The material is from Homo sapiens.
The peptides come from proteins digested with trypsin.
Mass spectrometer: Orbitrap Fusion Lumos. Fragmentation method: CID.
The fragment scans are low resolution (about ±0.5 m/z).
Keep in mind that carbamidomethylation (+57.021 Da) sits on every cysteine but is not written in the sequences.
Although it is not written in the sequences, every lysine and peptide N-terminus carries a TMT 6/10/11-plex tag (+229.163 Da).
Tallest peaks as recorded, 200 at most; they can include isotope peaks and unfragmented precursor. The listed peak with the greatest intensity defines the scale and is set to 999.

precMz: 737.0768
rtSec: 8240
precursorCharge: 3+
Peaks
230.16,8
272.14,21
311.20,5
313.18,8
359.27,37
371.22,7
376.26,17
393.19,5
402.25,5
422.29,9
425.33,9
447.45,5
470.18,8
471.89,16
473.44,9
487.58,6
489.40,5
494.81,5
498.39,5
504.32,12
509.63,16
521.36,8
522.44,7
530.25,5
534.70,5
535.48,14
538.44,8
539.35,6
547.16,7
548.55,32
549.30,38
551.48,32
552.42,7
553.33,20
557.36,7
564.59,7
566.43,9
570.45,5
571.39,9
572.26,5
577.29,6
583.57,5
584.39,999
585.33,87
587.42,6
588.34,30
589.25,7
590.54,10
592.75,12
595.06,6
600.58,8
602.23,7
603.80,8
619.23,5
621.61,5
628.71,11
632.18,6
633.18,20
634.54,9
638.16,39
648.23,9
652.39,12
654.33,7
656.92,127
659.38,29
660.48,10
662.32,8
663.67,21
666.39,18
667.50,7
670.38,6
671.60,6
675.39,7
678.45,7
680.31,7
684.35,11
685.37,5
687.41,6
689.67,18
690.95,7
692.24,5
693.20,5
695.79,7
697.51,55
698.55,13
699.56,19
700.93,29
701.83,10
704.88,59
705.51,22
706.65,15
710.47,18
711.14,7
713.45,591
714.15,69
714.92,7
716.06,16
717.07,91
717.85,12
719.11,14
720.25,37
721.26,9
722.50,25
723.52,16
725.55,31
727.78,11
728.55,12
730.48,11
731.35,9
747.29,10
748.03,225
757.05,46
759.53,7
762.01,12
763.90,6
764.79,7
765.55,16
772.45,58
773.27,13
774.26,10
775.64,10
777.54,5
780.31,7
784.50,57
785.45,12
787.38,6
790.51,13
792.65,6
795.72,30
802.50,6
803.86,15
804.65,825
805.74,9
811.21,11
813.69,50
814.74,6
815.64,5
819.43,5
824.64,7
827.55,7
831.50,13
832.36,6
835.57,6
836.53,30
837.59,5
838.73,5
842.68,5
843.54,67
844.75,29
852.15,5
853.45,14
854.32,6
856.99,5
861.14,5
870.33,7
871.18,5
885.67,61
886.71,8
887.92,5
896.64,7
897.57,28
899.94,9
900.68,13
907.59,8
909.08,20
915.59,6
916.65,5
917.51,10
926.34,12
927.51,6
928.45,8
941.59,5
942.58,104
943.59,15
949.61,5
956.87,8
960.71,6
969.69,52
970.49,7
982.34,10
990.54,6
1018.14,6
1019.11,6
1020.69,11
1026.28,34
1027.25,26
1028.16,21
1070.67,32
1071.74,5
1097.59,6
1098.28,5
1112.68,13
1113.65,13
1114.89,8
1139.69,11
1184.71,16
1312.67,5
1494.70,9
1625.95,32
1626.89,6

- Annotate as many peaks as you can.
  272.14: y2 | 359.27: y3 | 584.39: y5 | 585.33: y5 isotope | 588.34: b4 | 589.25: b4 isotope | 656.92: b11²⁺ | 659.38: b5 | 660.48: b5 isotope | 697.51: y6 | 698.55: y6 isotope | 713.45: b12²⁺ | 748.03: b13-H2O²⁺ | 757.05: b13²⁺ | 772.45: b6 | 773.27: b6 isotope | 784.50: y7 | 785.45: y7 isotope | 804.65: b14-H2O²⁺ | 813.69: b14²⁺ | 843.54: b7 | 897.57: y8 | 942.58: b8 | 943.59: b8 isotope | 969.69: b17²⁺ | 1070.67: b9 | 1071.74: b9 isotope | 1625.95: b14 | 1626.89: b14 isotope

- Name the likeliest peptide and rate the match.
  GDSVALAVQNQLSIPQSPR (99%)

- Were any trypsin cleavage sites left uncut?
  The peptide contains none.

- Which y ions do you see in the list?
  y2, y3, y5, y6, y7 and y8.

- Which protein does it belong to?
  Serine/threonine-protein kinase 16 (STK16, O75716), residues 242 to 260.

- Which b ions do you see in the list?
  b4, b5, b6, b7, b8, b9, b11, b12, b13, b14 and b17.